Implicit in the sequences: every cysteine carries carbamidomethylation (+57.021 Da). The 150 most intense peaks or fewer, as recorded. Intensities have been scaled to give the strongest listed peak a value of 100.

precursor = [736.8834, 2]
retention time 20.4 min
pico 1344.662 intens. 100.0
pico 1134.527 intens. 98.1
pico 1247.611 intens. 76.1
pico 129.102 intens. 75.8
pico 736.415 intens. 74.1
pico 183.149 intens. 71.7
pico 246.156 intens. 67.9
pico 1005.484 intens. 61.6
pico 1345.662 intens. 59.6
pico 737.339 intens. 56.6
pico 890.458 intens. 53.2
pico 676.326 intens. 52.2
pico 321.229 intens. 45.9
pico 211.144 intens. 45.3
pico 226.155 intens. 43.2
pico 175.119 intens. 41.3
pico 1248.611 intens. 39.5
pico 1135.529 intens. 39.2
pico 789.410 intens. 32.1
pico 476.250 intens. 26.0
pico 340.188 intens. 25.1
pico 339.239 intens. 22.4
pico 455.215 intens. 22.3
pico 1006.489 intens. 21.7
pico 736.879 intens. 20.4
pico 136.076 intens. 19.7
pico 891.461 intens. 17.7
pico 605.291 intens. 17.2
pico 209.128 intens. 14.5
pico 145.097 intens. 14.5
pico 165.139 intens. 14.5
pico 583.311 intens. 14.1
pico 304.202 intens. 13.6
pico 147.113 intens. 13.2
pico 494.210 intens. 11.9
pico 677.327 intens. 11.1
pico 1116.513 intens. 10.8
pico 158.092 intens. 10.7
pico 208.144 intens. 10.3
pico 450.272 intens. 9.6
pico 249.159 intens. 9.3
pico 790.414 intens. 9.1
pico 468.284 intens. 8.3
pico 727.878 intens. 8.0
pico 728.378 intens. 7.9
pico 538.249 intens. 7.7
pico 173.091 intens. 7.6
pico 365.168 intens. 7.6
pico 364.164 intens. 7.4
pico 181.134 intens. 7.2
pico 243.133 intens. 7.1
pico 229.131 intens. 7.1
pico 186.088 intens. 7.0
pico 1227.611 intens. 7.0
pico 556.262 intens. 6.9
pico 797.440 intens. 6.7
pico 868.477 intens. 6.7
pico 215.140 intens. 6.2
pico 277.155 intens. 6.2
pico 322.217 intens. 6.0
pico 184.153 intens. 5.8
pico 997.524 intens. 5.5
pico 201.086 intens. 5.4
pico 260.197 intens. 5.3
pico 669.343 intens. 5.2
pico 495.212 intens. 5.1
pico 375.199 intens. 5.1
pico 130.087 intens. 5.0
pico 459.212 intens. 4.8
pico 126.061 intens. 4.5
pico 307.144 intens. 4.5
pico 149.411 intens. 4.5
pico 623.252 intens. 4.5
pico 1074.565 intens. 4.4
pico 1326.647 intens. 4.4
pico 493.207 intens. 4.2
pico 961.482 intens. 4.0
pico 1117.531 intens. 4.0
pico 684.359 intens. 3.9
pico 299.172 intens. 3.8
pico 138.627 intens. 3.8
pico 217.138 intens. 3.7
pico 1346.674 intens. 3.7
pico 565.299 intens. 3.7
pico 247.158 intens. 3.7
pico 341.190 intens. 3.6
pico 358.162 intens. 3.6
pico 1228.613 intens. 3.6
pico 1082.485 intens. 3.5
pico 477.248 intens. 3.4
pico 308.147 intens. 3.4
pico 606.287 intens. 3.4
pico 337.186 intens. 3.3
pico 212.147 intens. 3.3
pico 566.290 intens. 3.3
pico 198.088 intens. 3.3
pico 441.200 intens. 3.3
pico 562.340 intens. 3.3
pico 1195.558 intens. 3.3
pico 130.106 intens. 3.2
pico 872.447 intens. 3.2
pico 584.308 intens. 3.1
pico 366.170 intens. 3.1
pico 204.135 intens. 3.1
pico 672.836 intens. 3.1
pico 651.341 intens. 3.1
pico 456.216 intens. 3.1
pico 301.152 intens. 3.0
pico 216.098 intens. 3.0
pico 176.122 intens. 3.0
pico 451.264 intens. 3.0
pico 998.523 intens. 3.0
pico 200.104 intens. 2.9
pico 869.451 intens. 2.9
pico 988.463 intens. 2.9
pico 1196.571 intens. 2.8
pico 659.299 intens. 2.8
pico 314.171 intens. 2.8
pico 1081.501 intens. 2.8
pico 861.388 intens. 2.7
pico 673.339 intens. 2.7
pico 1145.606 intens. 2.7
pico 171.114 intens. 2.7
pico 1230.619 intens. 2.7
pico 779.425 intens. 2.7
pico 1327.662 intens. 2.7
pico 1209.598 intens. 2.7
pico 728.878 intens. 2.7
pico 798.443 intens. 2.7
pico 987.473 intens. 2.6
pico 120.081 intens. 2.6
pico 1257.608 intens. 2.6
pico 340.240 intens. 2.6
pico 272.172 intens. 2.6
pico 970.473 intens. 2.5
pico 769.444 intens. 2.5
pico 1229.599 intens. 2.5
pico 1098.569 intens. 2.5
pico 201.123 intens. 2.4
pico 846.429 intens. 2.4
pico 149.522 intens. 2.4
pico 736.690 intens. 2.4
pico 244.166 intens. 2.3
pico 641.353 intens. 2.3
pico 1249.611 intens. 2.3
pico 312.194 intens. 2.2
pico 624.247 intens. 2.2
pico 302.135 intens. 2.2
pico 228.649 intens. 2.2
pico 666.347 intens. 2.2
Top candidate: KPLEDTLAETEAR
Chance of being right: 99%
Mods: none
Formula: C62H105N17O24
Precursor error: +0.3 ppm
Share of listed intensity explained: 72%
Bond coverage: 12 of 12
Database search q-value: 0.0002
From protein: Keratin, type I cytoskeletal 20 (KRT40, A0A8V0ZQ00)
Residues: 319-331
Organism: Gallus gallus
What each peak is: {"158.09": "y1-17", "173.09": "int. AE-28", "175.12": "y1", "176.12": "y1 13C", "183.15": "int. PL-28", "184.15": "int. PL-28 13C", "201.09": "int. AE", "208.14": "b2-18", "209.13": "b2-17", "211.14": "int. PL", "212.15": "int. PL 13C", "215.14": "int. TL", "226.16": "b2", "229.13": "y2-17", "243.13": "int. LE", "246.16": "y2", "247.16": "y2 13C", "302.14": "int. AET", "314.17": "int. LAE", "321.23": "b3-18", "339.24": "b3", "340.19": "int. PLE", "340.24": "b3 13C", "341.19": "int. PLE 13C", "358.16": "int. LED", "375.20": "y3", "450.27": "b4-18", "455.22": "int. PLED", "456.22": "int. PLED 13C", "468.28": "b4", "476.25": "y4", "556.26": "int. PLEDT", "565.30": "b5-18", "583.31": "b5", "605.29": "y5", "659.30": "y6-17", "666.35": "b6-18", "669.34": "int. PLEDTL", "672.84": "y12^2+", "673.34": "y12^2+ 13C", "676.33": "y6", "677.33": "y6 13C", "684.36": "b6", "727.88": "parent-18^2+", "728.38": "parent-18^2+ 13C", "728.88": "parent-18^2+ 13C2", "736.88": "parent^2+", "769.44": "a7", "779.43": "b7-18", "789.41": "y7", "790.41": "y7 13C", "797.44": "b7", "798.44": "b7 13C", "868.48": "b8", "872.45": "y8-18", "890.46": "y8", "891.46": "y8 13C", "987.47": "y9-18", "988.46": "y9-17", "997.52": "b9", "998.52": "b9 13C", "1005.48": "y9", "1006.49": "y9 13C", "1098.57": "b10", "1116.51": "y10-18", "1134.53": "y10", "1135.53": "y10 13C", "1209.60": "b11-18", "1227.61": "b11", "1228.61": "b11 13C", "1229.60": "y11-18", "1247.61": "y11", "1248.61": "y11 13C", "1249.61": "y11 13C2", "1326.65": "y12-18", "1327.66": "y12-18 13C", "1344.66": "y12", "1345.66": "y12 13C", "1346.67": "y12 13C2"}

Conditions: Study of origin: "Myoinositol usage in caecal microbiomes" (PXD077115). This sample is of Gallus gallus origin. The protease here was trypsin. Data were collected with HCD fragmentation on Q Exactive HF.